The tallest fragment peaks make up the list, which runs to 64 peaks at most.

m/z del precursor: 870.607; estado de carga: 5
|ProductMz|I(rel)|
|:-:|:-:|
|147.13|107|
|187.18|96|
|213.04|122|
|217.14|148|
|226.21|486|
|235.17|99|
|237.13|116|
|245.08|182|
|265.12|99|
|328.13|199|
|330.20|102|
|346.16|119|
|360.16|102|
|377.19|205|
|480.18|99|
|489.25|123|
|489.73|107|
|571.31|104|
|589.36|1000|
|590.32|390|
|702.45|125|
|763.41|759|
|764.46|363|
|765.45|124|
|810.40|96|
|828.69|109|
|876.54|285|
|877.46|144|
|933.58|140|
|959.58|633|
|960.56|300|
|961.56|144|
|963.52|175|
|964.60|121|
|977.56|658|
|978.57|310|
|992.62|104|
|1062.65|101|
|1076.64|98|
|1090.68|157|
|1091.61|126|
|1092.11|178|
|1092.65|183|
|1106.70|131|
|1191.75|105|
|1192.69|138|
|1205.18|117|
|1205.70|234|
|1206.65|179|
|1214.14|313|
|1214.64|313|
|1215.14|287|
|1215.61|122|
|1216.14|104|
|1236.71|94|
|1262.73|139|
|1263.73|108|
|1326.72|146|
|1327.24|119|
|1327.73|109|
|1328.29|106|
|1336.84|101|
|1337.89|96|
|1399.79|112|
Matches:
- RPC[Carbamidomethyl]FSDLTLDETYVPKPFDGESFTFHADIC[Carbamidomethyl]TLPDTEK, probability 99%
Mods: carbamidomethylation on C3 and carbamidomethylation on C30
Calculated mass: 4347.9980 Da
Share of listed intensity explained: 64%
Bond coverage: 16 of 36
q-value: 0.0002
Order taken from the database: R1-D6, E11-V14, P15-K16, P17-F25, C30-T31, P33-D34, T35-E36
Annotated peaks:
- 147.13: y1
- 226.21: a2
- 377.19: y3
- 489.25: b8++
- 571.31: y5-H2O
- 589.36: y5
- 590.32: y5 M+1
- 702.45: y6
- 763.41: b6
- 764.46: b6 M+1
- 876.54: b7
- 877.46: b7 M+1
- 959.58: b8-H2O
- 963.52: y8
- 964.60: y8 M+1
- 977.56: b8
- 978.57: b8 M+1
- 1062.65: a9
- 1076.64: y9
- 1090.68: b9
- 1091.61: b9 M+1
- 1092.11: y19++ or b28+++
- 1191.75: y10
- 1205.18: y21-H2O++
- 1205.70: b10
- 1206.65: b10 M+1
- 1214.14: y21++
- 1262.73: y11
- 1263.73: y11 M+1
- 1326.72: y23++
- 1399.79: y12

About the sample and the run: The proteins had been digested by trypsin. The spectra were recorded with HCD fragmentation. Low-resolution MS/MS; allow 0.5 m/z on fragment masses.